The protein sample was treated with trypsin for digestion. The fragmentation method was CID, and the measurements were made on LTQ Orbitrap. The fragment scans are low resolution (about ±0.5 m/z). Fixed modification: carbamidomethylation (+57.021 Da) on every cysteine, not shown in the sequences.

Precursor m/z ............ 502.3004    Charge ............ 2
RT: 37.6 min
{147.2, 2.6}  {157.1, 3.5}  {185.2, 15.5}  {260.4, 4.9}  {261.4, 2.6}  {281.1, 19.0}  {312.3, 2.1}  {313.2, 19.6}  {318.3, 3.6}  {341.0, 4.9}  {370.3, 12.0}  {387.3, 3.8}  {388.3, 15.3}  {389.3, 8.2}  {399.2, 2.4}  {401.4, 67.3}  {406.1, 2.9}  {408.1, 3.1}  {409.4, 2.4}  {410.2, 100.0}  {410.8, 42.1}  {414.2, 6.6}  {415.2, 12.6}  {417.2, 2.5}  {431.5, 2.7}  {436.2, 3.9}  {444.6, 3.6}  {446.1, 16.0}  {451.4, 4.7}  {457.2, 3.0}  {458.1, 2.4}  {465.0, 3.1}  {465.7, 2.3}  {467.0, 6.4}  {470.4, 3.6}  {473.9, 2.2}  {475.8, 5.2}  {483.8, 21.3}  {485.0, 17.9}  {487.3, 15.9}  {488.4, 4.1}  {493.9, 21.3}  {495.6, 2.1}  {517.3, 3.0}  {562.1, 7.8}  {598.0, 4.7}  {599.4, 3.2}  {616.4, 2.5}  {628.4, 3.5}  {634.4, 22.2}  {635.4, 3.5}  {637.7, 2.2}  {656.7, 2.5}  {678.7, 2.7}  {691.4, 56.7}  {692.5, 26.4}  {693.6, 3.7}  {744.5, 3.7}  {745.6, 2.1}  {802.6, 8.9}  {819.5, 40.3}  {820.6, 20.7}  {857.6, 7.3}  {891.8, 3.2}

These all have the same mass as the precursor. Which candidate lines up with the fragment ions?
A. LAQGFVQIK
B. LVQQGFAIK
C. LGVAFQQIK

(A)

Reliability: firm
Peak identities: 147.2 [y1]; 260.4 [y2]; 388.3 [y3]; 487.3 [y4]; 634.4 [y5]; 691.4 [y6]; 819.5 [y7]; 410.2 [y7²⁺]; 446.1 [y8²⁺]; 185.2 [b2]; 313.2 [b3]; 517.3 [b5]; 616.4 [b6]; 744.5 [b7]; 857.6 [b8]; 470.4 [y4-NH3]; 802.6 [y7-NH3]; 599.4 [b6-NH3]; 157.1 [a2]; 370.3 [b4 or y3-H2O]; 488.4 [y4+i]; 635.4 [y5+i]; 692.5 [y6+i]; 745.6 [b7+i]; 820.6 [y7+i]